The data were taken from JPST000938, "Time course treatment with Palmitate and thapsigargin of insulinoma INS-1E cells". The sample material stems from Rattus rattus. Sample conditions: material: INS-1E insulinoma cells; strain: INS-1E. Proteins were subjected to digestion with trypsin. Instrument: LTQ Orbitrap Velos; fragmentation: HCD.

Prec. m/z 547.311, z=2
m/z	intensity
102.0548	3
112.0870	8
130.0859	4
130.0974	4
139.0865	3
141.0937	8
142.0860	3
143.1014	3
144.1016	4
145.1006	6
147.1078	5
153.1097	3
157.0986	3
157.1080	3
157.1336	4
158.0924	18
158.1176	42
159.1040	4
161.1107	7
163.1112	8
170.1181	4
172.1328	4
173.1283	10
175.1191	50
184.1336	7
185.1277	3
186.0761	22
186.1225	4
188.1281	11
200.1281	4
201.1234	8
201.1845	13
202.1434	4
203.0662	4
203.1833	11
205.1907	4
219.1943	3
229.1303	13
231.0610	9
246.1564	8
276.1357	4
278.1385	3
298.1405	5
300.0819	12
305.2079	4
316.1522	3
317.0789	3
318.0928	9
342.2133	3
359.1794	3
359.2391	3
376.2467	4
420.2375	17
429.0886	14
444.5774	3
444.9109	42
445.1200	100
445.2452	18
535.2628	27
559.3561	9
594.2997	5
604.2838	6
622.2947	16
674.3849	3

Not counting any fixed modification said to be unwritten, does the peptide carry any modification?
Yes; an iTRAQ 8-plex tag on the N-terminus.

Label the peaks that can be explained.
175.1191 (y1); 246.1564 (y2); 359.2391 (y3); 559.3561 (y5); 674.3849 (y6); 420.2375 (b1); 535.2628 (b2); 622.2947 (b3); 157.1080 (y1-H2O); 158.0924 (y1-NH3); 229.1303 (y2-NH3); 342.2133 (y3-NH3); 604.2838 (b3-H2O); 594.2997 (a3); 298.1405 (DSI-H2O internal); 316.1522 (DSI internal); 112.0870 (R-NH3 immonium); 305.2079 (whole tag)

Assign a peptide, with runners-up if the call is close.
[iTRAQ8plex]-DDSIIAR
Estimated probability: 99%
Next best: n/a